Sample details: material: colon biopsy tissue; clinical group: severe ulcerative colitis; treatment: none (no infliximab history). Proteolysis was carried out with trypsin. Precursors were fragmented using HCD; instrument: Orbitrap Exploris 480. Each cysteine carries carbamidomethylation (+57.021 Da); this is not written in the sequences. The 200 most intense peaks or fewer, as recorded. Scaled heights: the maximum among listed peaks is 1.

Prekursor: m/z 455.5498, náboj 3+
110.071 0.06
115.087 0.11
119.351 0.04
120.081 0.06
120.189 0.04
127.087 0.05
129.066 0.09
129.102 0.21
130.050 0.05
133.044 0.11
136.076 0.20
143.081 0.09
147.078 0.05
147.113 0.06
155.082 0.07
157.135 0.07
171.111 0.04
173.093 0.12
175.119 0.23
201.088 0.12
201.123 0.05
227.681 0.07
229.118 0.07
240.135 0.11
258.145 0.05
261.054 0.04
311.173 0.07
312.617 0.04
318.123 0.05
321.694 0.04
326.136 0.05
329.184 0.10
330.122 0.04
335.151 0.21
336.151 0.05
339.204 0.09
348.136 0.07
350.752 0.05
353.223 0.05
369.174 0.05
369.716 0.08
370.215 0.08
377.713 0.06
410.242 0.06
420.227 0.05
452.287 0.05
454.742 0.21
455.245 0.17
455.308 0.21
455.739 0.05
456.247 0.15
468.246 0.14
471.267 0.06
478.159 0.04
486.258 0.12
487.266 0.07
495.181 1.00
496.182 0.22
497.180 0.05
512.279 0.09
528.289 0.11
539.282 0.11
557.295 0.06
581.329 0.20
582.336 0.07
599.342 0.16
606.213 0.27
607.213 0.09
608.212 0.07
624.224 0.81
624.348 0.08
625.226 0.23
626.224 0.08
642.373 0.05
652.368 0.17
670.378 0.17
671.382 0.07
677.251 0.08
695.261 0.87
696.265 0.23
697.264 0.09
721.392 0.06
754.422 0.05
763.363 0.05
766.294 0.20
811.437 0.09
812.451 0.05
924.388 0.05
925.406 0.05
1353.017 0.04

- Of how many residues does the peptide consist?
  Number of residues: 11.

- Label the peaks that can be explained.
  175.119 -> y1, 335.151 -> y2, 495.181 -> y3, 624.224 -> y4, 312.617 -> y4++, 695.261 -> y5, 348.136 -> y5++, 766.294 -> y6, 258.145 -> b2, 486.258 -> b4, 599.342 -> b5, 670.378 -> b6, 318.123 -> y2-NH3, 478.159 -> y3-NH3, 606.213 -> y4-H2O, 677.251 -> y5-H2O, 240.135 -> b2-H2O, 339.204 -> b3-H2O, 468.246 -> b4-H2O, 581.329 -> b5-H2O, 652.368 -> b6-H2O, 115.087 -> int. AA-CO, 143.081 -> int. AA, 173.093 -> int. AE-CO, 201.088 -> int. AE, 201.123 -> int. VE-CO, 229.118 -> int. VE, 133.044 -> C(cam) immonium, 336.151 -> y2 isotope, 487.266 -> b4 isotope, 496.182 -> y3 isotope, 497.180 -> y3 2nd isotope, 582.336 -> b5-H2O isotope, 607.213 -> y4-H2O isotope, 608.212 -> y4-H2O 2nd isotope, 625.226 -> y4 isotope, 626.224 -> y4 2nd isotope, 671.382 -> b6 isotope, 696.265 -> y5 isotope, 697.264 -> y5 2nd isotope

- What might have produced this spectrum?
  EKVELAAECCR
Confidence in the match: 99%

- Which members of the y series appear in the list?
  y1, y2, y3, y4, y5 and y6.